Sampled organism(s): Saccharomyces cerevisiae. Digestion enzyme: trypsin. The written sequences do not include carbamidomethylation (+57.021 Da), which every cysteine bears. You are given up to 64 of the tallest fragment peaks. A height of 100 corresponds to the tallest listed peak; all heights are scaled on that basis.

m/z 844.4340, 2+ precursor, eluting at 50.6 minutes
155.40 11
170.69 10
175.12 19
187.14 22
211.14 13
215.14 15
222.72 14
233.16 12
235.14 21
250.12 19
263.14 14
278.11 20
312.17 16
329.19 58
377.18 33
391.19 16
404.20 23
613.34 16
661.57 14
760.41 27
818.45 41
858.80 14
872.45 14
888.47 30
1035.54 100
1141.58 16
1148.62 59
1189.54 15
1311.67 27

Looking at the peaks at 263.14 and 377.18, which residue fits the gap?
Observed 114.04, residue mass 114.04, matched to asparagine (N).

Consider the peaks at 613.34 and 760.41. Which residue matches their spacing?
Between the peaks lies a gap of 147.07, matching phenylalanine (F), for which the residue mass is 147.07.

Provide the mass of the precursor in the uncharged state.
1686.853 Da [(m/z − 1.00728) × 2].

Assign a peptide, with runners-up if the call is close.
VYNYIFQFGNIPGR (0.99)

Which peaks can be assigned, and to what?
175.12	y1
211.14	internal IP
235.14	a2
250.12	internal YN-28
263.14	b2
278.11	internal YN
312.17	y3-17
329.19	y3
377.18	b3
613.34	y6
760.41	y7
888.47	y8
1035.54	y9
1148.62	y10
1311.67	y11

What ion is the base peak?
The signal at m/z 1035.54 is annotated y9: the last 9 residues (FQFGNIPGR), charge 1+.